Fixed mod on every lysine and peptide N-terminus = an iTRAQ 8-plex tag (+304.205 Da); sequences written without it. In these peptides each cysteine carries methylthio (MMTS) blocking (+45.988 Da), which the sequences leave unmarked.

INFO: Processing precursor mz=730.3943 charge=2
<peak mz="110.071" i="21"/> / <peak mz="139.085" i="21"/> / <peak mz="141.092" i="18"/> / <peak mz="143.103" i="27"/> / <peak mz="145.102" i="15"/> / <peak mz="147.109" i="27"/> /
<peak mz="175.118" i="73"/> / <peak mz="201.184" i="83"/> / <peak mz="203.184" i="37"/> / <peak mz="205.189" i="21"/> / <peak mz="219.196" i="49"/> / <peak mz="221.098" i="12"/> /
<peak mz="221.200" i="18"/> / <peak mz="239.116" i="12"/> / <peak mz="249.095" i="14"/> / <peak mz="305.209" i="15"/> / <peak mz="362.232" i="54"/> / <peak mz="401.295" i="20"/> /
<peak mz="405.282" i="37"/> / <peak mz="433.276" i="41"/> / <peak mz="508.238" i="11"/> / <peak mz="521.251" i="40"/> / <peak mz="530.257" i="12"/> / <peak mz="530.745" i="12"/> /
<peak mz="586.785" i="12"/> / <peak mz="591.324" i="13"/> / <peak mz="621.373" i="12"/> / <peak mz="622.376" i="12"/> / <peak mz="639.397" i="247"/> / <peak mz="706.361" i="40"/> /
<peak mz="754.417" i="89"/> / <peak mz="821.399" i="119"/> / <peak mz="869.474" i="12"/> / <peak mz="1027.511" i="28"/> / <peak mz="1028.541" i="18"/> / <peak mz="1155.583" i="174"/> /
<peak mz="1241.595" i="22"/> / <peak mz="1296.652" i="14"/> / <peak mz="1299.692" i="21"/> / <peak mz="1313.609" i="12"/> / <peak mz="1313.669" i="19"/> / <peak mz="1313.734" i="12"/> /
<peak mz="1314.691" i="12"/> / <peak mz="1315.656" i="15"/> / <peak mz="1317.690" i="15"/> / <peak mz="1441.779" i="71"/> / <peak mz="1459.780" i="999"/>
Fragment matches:
175.118  y1
401.295  y3
639.397  y5
754.417  y6
1027.511  y9
362.232  b1
433.276  b2
706.361  b5
821.399  b6
530.257  b8(2+)
586.785  b9(2+)
621.373  y5-H2O
622.376  y5-NH3
521.251  b8-H2O(2+)
405.282  a2
1459.780  parent
110.071  immonium H
305.209  tag ion
Ranking:
* GAGTDDHTLIR, 0.99
Molecular formula: C54[13C]7H102N19[15N]O21 | Theoretical neutral mass: 1458.7734 Da | Share of listed intensity explained: 70% | From protein: Annexin A5 (ANXA5, P08758) | Taxon: Homo sapiens | Observed mass: 1458.774 Da | Stretches of unproven order: G3-D5, H7-T8

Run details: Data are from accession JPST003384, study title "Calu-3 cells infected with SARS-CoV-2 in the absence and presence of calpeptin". In terms of species, the sample is from Homo sapiens. The sample: strain: Calu-3; material: cells. enzyme=trypsin. Spectrometer: TripleTOF 5600.